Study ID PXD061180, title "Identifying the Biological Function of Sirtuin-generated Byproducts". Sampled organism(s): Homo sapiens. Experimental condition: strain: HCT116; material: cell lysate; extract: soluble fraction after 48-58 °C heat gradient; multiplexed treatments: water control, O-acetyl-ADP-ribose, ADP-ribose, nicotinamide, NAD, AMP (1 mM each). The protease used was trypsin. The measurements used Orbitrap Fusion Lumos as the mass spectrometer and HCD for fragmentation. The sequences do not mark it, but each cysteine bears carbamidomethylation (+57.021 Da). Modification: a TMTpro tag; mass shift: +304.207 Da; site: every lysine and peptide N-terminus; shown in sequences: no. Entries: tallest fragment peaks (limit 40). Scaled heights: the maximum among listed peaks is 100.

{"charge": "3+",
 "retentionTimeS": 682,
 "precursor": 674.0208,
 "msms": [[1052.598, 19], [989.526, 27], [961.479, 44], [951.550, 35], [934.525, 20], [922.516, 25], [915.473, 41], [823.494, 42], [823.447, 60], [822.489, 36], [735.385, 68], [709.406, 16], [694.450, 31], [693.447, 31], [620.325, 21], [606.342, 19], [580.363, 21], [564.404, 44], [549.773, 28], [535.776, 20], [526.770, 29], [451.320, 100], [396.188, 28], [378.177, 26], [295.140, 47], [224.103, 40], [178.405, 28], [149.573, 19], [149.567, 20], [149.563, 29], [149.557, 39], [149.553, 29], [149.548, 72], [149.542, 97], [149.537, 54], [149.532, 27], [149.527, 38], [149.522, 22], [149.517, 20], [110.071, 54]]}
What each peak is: y(1) (451.320), y(2) (580.363), y(3) (709.406), y(4) (823.447), y(5) (922.516), b(3) (606.342), b(4) (735.385), b(6) (961.479), b(7)++ (549.773), imm H (110.071)
Possible sequences:
1) TEAEPT[+27.9949]HVNEEK - 85%
2) other - 15%
Chemical formula: C74[13C]14H140N18[15N]4O31
Calculated mass: 2019.0406 Da
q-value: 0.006
Measured neutral mass: 2019.041 Da
Stretches of unproven order: T1-A3, P5-T6